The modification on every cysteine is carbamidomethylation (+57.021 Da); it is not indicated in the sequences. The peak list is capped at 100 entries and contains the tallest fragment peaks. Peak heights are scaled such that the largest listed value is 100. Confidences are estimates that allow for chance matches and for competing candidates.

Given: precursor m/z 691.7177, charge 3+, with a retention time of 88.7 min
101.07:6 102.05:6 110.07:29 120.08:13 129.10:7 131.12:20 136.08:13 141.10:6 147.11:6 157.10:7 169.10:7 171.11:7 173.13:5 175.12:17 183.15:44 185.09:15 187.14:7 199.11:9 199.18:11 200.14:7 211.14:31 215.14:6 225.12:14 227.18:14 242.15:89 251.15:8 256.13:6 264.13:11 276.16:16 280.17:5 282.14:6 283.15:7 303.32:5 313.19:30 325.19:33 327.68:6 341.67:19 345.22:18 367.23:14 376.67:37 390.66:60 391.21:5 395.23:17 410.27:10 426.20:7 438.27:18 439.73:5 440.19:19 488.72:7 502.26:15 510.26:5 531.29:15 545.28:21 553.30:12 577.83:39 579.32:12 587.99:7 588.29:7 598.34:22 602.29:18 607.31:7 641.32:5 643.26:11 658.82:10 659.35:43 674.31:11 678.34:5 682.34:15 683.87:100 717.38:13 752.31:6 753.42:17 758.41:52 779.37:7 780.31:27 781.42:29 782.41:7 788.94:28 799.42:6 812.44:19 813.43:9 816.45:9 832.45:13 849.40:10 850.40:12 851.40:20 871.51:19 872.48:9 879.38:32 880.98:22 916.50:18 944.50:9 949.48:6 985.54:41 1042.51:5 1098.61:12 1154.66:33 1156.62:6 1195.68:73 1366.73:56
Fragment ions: {"175.12": "y1 +R", "276.16": "y2 +T", "502.26": "y4 +PE", "717.38": "y6 +SK", "816.45": "y7 +V", "1154.66": "y10 +PLQ", "577.83": "y10(2+)", "1366.73": "y12 +PD", "683.87": "y12(2+)", "788.94": "y14(2+) +PI", "832.45": "y15(2+) +S", "880.98": "y16(2+) +P", "916.50": "y17(2+) +A", "242.15": "b2 +LQ", "313.19": "b3 +A", "799.42": "y7-17", "225.12": "b2-17", "256.13": "int APS", "264.13": "int PSP-18", "282.14": "int PSP", "395.23": "int PSPI", "438.27": "int PLQV", "607.31": "int PSPIPD", "101.07": "imm(Q)", "102.05": "imm(E)"}
Sequence: LQAPSPIPDPLQVSKPETR (0.99)
Chemical formula: C92H153N25O29
Monoisotopic mass: 2072.1266 Da
Bond coverage: 11 of 18
Precursor neutral mass: 2072.131 Da
Cleavage: one end was not made by the enzyme
Stretches of unproven order: L1-Q2, P6-I7, P8-D9, P10-Q12, S14-K15, P16-E17

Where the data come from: The digesting enzyme was trypsin. The method of fragmentation was HCD.